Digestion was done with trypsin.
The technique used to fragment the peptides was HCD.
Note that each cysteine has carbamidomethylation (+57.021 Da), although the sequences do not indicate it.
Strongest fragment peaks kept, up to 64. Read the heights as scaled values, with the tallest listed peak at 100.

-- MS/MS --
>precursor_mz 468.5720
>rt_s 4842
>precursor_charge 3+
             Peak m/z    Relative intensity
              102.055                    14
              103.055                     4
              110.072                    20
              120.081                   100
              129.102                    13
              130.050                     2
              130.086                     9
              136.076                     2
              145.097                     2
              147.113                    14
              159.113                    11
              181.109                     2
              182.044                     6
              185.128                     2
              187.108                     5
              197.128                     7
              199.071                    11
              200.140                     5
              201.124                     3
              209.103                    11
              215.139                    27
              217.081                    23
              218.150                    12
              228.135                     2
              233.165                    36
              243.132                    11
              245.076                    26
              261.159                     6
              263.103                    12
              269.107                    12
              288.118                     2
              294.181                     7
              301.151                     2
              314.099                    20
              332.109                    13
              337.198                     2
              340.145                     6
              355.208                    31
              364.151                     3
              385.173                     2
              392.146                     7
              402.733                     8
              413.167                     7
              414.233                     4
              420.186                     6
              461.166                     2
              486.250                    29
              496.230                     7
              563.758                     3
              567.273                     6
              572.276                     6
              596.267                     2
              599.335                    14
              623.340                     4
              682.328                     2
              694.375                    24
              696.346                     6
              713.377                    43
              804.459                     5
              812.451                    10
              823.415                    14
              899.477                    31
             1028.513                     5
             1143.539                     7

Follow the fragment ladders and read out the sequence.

The precursor at m/z 468.5720 with charge 3+ has a neutral mass of 1402.694 Da.

y-ion ladder, read starting at the C-terminus, from H2O plus a proton (19.018):
y1 147.113: +128.095 = K
y2 218.150: +71.037 = A
y3 355.208: +137.058 = H
y4 486.250: +131.042 = M
y5 599.335: +113.085 = L/I
y6 713.377: +114.042 = N
y7 812.451: +99.074 = V
y8 899.477: +87.026 = S
y9 1028.513: +129.036 = E
y10 1143.539: +115.026 = tentatively D
From the end of the y ladder to the whole peptide (MH+): 260.16 = perhaps F + L/I (order unknown)

The steps fix [260.16][115.026]ESVNLMHAK, where a mass stands for residues that they leave open. Each L may be isoleucine.

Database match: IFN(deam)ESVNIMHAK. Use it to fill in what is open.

260.16: IF, 260.152 by calculation
115.026: N(deam), 115.027 by calculation
Total: 1402.691 Da calculated, 1402.694 Da from the precursor.

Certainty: near certain
Matched peaks: 102.055 imm E, 110.072 imm H, 120.081 imm F, 129.102 y1-H2O+, 130.086 y1-NH3+, 147.113 y1+, 159.113 SV-CO internal, 181.109 HA-CO internal, 187.108 SV internal, 199.071 ES-H2O internal, 200.140 y2-H2O+, 201.124 y2-NH3+, 209.103 HA internal, 217.081 ES internal, 218.150 y2+, 228.135 NI internal, 233.165 a2+, 245.076 N(deam)E internal, 261.159 b2+, 263.103 FN(deam) internal, 269.107 MH internal, 301.151 SVN internal, 314.099 N(deam)ES-H2O internal, 332.109 N(deam)ES internal, 337.198 y3-H2O+, 340.145 MHA internal, 355.208 y3+, 392.146 FN(deam)E internal, 414.233 SVNI internal, 486.250 y4+, 496.230 NIMH internal, 563.758 y10-NH3++, 572.276 y10++, 599.335 y5+, 696.346 y6-NH3+, 713.377 y6+, 812.451 y7+, 899.477 y8+, 1028.513 y9+, 1143.539 y10+